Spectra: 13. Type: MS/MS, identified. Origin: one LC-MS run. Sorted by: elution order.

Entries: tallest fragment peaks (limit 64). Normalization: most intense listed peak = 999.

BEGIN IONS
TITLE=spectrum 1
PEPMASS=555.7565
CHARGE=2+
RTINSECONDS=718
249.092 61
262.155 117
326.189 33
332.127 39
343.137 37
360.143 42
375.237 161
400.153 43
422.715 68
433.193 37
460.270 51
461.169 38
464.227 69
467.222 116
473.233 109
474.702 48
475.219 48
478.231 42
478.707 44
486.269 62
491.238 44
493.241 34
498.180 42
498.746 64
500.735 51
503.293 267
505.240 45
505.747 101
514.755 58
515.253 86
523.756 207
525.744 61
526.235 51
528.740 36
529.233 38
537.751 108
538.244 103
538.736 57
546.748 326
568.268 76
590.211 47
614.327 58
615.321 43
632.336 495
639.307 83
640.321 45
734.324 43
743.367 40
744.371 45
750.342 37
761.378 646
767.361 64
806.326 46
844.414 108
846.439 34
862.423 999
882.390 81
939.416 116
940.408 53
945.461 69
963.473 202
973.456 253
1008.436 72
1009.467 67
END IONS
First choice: M[Oxidation]TTEEQISR [secure]
Chemical formula: C43H75N13O19S
Calculated monoisotopic mass: 1109.5023 Da
Intensity explained: 59%
Assigned peaks:
mz,ion
249.092,b(2)+
332.127,b(3)-H2O+
360.143,int. TEE
375.237,y(3)+
422.715,y(7)-H2O++
461.169,b(4)-H2O+
473.233,y(8)-H2O++
486.269,y(4)-NH3+
503.293,y(4)+
523.756,p-CH4SO++
546.748,p-H2O++
590.211,b(5)-H2O+
614.327,y(5)-H2O+
632.336,y(5)+
743.367,y(6)-H2O+
761.378,y(6)+
844.414,y(7)-H2O+
862.423,y(7)+
945.461,y(8)-H2O+
963.473,y(8)+

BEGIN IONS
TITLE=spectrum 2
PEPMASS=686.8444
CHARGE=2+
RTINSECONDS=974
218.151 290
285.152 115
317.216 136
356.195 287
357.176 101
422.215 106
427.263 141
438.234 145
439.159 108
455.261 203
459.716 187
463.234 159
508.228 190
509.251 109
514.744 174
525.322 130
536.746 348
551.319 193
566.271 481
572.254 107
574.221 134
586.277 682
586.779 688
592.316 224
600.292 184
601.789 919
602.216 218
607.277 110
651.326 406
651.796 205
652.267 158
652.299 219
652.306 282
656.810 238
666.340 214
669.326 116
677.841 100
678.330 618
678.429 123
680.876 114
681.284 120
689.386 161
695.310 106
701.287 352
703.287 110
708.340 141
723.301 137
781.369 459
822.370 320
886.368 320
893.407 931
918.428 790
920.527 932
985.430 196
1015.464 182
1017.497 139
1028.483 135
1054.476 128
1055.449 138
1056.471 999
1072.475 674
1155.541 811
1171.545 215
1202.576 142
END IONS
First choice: AVANVHDDAYVKA [secure]
Chemical formula: C60H93N17O20
Calculated monoisotopic mass: 1371.6783 Da
Intensity explained: 52%
Assigned peaks:
mz,ion
218.151,y(2)+
285.152,int. VAN
317.216,y(3)+
356.195,b(4)+
422.215,int. ANVH
427.263,a(5)+
438.234,b(5)-NH3+
455.261,b(5)+
459.716,y(8)++
509.251,y(9)++
551.319,y(5)+
566.271,y(10)++
592.316,b(6)+
601.789,y(11)++
651.326,y(12)++
666.340,y(6)+
677.841,p-H2O++
678.330,p-NH3++
781.369,y(7)+
822.370,b(8)+
893.407,b(9)+
918.428,y(8)+
1017.497,y(9)+
1056.471,b(10)+
1155.541,b(11)+
1202.576,y(11)+

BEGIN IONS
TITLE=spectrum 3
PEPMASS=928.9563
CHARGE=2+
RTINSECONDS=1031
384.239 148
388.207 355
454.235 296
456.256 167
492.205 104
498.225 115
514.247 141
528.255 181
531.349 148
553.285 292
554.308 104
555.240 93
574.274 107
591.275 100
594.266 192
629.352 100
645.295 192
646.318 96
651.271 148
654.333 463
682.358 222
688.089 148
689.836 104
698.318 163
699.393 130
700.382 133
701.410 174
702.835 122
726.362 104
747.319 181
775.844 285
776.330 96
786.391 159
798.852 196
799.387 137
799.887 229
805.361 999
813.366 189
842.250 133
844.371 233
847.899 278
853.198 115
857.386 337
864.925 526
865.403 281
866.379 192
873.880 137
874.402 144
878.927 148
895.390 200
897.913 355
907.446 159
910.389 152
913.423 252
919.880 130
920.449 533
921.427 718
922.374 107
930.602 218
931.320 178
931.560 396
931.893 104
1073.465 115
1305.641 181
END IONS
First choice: KMGHVTIVNENMQEAR [probable]
Chemical formula: C76H129N25O25S2
Calculated monoisotopic mass: 1855.9033 Da
Intensity explained: 17%
Assigned peaks:
mz,ion
553.285,b(5)+
654.333,b(6)+
799.387,y(14)++
799.887,y(14)++ 13C
864.925,y(15)++
920.449,p-NH3++
1073.465,y(9)-NH3+

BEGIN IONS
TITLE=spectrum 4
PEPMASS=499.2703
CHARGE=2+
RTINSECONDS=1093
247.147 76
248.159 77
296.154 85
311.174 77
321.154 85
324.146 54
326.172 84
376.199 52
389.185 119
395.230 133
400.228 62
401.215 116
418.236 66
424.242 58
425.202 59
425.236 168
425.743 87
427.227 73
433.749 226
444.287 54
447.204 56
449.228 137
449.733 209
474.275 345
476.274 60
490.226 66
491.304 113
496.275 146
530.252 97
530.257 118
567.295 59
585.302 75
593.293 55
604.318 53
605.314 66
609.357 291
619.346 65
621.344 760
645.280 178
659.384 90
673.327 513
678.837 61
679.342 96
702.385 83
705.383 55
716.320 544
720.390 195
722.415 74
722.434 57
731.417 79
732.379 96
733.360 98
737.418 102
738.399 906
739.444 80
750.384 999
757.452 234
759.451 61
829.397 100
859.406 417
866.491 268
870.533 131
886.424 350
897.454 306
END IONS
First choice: MKELTFTK [secure]
Chemical formula: C45H76N10O13S
Calculated monoisotopic mass: 996.5314 Da
Intensity explained: 35%
Assigned peaks:
mz,ion
248.159,y(2)+
389.185,b(3)+
395.230,y(3)+
425.236,y(7)-NH3++
433.749,y(7)++
496.275,y(4)+
585.302,b(5)-H2O+
609.357,y(5)+
720.390,y(6)-H2O+
732.379,b(6)-H2O+
733.360,b(6)-NH3+
738.399,y(6)+
750.384,b(6)+
866.491,y(7)+
Looks chimeric with: IGIADEPER/2 at m/z 500.26, with y(3)+ 401.215, y(4)+ 530.252, y(5)+ 645.280, y(6)+ 716.320, y(7)+ 829.397, y(8)+ 886.424

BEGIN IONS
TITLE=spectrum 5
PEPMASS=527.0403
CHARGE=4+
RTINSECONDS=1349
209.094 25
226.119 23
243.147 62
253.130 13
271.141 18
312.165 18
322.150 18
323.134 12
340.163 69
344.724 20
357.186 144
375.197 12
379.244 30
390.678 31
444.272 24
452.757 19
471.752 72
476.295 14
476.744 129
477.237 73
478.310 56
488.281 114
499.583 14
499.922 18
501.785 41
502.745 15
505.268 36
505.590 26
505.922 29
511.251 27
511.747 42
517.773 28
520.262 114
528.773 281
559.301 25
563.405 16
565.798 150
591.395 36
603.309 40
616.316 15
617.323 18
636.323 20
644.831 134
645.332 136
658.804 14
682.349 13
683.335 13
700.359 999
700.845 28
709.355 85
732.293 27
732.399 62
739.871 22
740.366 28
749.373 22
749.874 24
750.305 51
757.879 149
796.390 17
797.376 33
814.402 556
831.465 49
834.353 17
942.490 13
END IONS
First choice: KHIVLPEGNDDRIITAASR [secure]
Chemical formula: C90H153N29O29
Calculated monoisotopic mass: 2104.1389 Da
Intensity explained: 21%
Assigned peaks:
mz,ion
344.724,b(6)++
379.244,b(3)+
444.272,y(8)++
478.310,b(4)+
501.785,y(9)++
505.268,y(5)+
505.590,y(14)+++
505.922,y(14)+++ 13C
559.301,y(10)++
591.395,b(5)+
616.316,y(11)++
636.323,y(12)-NH3++
644.831,y(12)++
645.332,y(12)++ 13C
700.845,y(13)-NH3++
709.355,y(13)++
749.373,y(14)-NH3++
749.874,y(14)-NH3++ 13C
757.879,y(14)++

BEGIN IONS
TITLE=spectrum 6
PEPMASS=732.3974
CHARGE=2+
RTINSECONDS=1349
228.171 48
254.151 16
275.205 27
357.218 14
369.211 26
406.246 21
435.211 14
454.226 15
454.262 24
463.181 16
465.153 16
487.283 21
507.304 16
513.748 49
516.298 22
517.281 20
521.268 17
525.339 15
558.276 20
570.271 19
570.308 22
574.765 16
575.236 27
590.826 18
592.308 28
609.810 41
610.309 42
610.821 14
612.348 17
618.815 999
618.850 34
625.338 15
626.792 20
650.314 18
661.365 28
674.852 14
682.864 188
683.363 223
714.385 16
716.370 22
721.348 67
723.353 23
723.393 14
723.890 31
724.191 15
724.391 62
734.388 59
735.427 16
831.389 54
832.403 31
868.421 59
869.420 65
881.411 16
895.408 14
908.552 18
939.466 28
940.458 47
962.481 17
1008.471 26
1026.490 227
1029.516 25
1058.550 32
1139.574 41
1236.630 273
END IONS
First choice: VKPISAFEADMKK [secure]
Chemical formula: C66H110N16O19S
Calculated monoisotopic mass: 1462.7854 Da
Intensity explained: 74%
Assigned peaks:
mz,ion
228.171,b(2)+
275.205,y(2)+
369.211,int. PISA
406.246,y(3)+
463.181,int. FEAD
513.748,y(9)++
521.268,y(4)+
525.339,b(5)+
592.308,y(5)+
609.810,y(11)-H2O++
610.309,y(11)-NH3++
618.815,y(11)++
682.864,y(12)++
683.363,y(12)++ 13C
721.348,y(6)+
723.393,p-H2O++
723.890,p-NH3++
868.421,y(7)+
869.420,y(7)+ 13C
939.466,y(8)+
1008.471,y(9)-H2O+
1026.490,y(9)+
1058.550,b(10)+
1139.574,y(10)+
1236.630,y(11)+

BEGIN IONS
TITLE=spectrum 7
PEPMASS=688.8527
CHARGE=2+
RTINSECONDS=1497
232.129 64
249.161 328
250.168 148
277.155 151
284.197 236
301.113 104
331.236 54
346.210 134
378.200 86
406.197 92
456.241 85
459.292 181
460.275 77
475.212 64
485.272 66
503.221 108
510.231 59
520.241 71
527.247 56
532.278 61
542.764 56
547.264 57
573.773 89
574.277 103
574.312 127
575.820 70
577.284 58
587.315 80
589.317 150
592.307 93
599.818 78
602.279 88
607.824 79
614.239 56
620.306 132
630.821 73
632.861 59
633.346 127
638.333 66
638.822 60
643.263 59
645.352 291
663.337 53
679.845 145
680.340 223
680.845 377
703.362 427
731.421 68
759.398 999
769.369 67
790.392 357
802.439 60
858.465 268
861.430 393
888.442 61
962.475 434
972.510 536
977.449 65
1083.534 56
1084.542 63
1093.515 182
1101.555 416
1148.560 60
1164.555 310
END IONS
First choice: VIAMTASGADEIAK [secure]
Chemical formula: C58H101N15O21S
Calculated monoisotopic mass: 1375.7017 Da
Intensity explained: 32%
Assigned peaks:
mz,ion
284.197,b(3)+
331.236,y(3)+
460.275,y(4)+
547.264,y(11)++
573.773,y(12)-H2O++
574.277,y(12)-H2O++ 13C
587.315,b(6)+
679.845,p-H2O++
680.340,p-NH3++
703.362,y(7)+
790.392,y(8)+
861.430,y(9)+
962.475,y(10)+
1093.515,y(11)+
1164.555,y(12)+

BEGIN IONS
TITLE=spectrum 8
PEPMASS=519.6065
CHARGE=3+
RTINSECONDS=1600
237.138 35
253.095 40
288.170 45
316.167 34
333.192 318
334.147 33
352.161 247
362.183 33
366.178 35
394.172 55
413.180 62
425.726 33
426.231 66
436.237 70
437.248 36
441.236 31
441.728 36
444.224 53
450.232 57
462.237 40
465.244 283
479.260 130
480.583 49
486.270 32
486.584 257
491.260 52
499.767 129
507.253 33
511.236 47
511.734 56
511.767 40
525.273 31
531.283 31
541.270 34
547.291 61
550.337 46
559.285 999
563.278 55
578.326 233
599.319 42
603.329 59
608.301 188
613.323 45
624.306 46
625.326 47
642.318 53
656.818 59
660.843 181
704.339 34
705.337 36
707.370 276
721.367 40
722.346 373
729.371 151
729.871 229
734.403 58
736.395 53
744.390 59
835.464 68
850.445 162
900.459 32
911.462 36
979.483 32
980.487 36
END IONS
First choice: VHDLLEKYPEWK [secure]
Chemical formula: C74H109N17O20
Calculated monoisotopic mass: 1555.8035 Da
Intensity explained: 73%
Assigned peaks:
mz,ion
316.167,y(2)-NH3+
333.192,y(2)+
334.147,b(3)-H2O+
352.161,b(3)+
366.178,int. HDL
413.180,int. PEW
425.726,y(6)++
437.248,a(4)+
444.224,y(3)-H2O+
462.237,y(3)+
465.244,b(4)+
479.260,int. HDLL
486.584,y(11)+++
491.260,b(8)-NH3++
499.767,b(8)++
541.270,y(4)-H2O+
550.337,a(5)+
559.285,y(4)+
578.326,b(5)+
603.329,y(9)++
660.843,y(10)++
704.339,y(5)-H2O+
707.370,b(6)+
722.346,y(5)+
729.371,y(11)++
729.871,y(11)++ 13C
835.464,b(7)+
850.445,y(6)+
979.483,y(7)+
980.487,y(7)+ 13C

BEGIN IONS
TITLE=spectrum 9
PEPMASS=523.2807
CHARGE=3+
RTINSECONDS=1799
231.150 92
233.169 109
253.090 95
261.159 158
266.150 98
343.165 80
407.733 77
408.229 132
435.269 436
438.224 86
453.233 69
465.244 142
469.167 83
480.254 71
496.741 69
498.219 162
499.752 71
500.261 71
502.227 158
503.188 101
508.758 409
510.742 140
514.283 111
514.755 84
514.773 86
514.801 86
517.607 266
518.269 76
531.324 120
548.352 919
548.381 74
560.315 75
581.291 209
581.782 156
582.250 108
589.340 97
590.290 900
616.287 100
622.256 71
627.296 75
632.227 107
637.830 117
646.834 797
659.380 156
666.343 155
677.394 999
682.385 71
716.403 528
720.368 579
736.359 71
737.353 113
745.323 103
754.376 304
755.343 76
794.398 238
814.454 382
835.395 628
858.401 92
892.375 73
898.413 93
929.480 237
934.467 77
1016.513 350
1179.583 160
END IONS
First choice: KFLYSDHEIFLR [secure]
Chemical formula: C75H110N18O19
Calculated monoisotopic mass: 1566.8195 Da
Intensity explained: 67%
Assigned peaks:
mz,ion
253.090,int. DH
261.159,int. FL
407.733,y(6)++
435.269,y(3)+
465.244,y(7)++
469.167,int. SDHE
499.752,y(8)-H2O++
502.227,b(8)-NH3++
503.188,int. YSDH
508.758,y(8)++
510.742,b(8)++
517.607,p-NH3+++
531.324,y(4)-NH3+
548.352,y(4)+
581.291,y(9)-H2O++
581.782,y(9)-NH3++
590.290,y(9)++
637.830,y(10)-H2O++
646.834,y(10)++
659.380,y(5)-H2O+
677.394,y(5)+
720.368,y(11)++
736.359,b(6)-H2O+
737.353,b(6)-NH3+
754.376,b(6)+
814.454,y(6)+
929.480,y(7)+
1016.513,y(8)+
1179.583,y(9)+

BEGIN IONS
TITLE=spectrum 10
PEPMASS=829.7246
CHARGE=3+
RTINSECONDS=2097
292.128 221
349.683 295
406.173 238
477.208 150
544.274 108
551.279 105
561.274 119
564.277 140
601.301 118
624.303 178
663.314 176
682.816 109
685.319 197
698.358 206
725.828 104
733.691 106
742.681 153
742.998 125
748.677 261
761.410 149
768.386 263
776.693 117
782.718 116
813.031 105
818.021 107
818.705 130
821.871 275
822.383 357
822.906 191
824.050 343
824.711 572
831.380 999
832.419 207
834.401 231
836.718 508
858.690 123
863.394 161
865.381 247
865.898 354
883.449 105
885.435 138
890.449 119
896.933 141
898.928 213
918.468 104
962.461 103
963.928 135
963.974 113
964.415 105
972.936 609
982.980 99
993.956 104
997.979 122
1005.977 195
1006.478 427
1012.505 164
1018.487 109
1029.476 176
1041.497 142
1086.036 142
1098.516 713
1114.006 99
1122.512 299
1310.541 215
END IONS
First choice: YQNASQMEPIGDLNKDLMYEK [probable]
Chemical formula: C107H167N27O37S2
Calculated monoisotopic mass: 2486.1458 Da
Intensity explained: 21%
Assigned peaks:
mz,ion
292.128,b(2)+
406.173,b(3)+
477.208,b(4)+
768.386,y(13)++
824.050,p-NH3+++
962.461,y(16)++
1005.977,y(17)++
1006.478,y(17)++ 13C
1041.497,y(18)++
1098.516,y(19)++

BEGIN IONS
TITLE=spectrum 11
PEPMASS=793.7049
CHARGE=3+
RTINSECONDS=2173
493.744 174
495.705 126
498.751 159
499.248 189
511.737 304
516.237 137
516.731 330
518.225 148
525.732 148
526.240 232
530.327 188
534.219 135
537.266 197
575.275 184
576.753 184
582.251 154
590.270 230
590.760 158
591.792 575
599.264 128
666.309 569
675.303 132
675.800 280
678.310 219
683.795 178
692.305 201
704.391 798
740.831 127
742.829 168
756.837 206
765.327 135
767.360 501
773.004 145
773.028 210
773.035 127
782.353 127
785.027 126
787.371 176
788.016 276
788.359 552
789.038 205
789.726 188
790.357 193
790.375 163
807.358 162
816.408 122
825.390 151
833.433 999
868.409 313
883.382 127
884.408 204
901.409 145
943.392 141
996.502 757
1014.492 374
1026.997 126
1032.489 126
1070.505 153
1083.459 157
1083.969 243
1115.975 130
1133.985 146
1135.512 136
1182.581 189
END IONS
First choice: INHYSGNYTFWYESSQLAAK [probable]
Chemical formula: C110H151N27O33
Calculated monoisotopic mass: 2378.0968 Da
Intensity explained: 37%
Assigned peaks:
mz,ion
498.751,y(9)++
499.248,y(9)++ 13C
516.731,b(9)-H2O++
525.732,b(9)++
530.327,y(5)+
590.270,b(10)-H2O++
590.760,b(10)-NH3++
591.792,y(10)++
599.264,b(10)++
683.795,b(11)-NH3++
692.305,b(11)++
704.391,y(7)+
765.327,b(12)-NH3++
816.408,y(8)-NH3+
833.433,y(8)+
996.502,y(9)+
1182.581,y(10)+

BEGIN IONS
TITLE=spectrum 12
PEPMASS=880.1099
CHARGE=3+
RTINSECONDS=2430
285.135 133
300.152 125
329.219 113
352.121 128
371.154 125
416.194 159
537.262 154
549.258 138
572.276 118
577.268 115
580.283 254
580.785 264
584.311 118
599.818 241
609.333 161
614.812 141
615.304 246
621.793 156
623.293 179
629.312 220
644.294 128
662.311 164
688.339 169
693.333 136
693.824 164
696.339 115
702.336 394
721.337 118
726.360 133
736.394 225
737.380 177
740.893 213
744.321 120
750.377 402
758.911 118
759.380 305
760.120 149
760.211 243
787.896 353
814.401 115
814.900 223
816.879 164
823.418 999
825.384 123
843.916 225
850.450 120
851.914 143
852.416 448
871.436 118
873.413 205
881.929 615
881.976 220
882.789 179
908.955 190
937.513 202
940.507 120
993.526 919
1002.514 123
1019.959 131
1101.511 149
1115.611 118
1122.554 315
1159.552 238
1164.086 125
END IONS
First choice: ANETLDKVSNSPFLEGISITEM[Oxidation]VK [probable]
Chemical formula: C114H188N28O41S
Calculated monoisotopic mass: 2637.3207 Da
Intensity explained: 40%
Assigned peaks:
mz,ion
300.152,int. LEG
329.219,y(3)-CH4SO+
580.283,b(11)++
580.785,b(11)++ 13C
609.333,y(11)-H2O++
644.294,b(6)+
693.333,b(13)-H2O++
693.824,b(13)-NH3++
702.336,b(13)++
736.394,y(6)+
750.377,b(14)-NH3++
814.401,b(15)-H2O++
814.900,b(15)-NH3++
823.418,y(7)+
851.914,b(16)++
871.436,b(8)+
993.526,y(9)+
1122.554,y(10)+
1159.552,b(11)+

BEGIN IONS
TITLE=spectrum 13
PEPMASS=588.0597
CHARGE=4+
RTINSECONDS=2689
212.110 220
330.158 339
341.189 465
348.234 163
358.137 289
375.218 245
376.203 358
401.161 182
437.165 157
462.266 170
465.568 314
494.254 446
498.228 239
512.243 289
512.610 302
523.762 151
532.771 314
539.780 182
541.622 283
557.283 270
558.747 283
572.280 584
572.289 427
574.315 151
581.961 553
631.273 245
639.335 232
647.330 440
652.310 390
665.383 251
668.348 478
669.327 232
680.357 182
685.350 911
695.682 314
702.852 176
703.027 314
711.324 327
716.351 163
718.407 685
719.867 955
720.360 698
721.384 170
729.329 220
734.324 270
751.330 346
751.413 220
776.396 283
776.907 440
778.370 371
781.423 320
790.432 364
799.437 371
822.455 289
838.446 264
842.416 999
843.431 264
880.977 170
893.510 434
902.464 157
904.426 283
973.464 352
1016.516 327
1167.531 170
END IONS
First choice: TINQDLLIFNIESWLAHHGK [probable]
Chemical formula: C108H165N29O30
Calculated monoisotopic mass: 2348.2277 Da
Intensity explained: 19%
Assigned peaks:
mz,ion
341.189,y(3)+
523.762,y(9)-H2O++
532.771,y(9)++
685.350,b(6)+
719.867,y(12)++
776.396,y(13)++
781.423,b(7)-NH3+
880.977,y(15)-NH3++
893.510,b(8)-H2O+

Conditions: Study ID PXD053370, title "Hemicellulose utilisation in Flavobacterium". The sample was prepared from Flavobacterium sp. F52. Recorded for this sample: strain: DSM2064 (UW101); material: whole cells; medium: minimal A medium with glucose. Digestion enzyme: trypsin. The measurements were made on Orbitrap Fusion.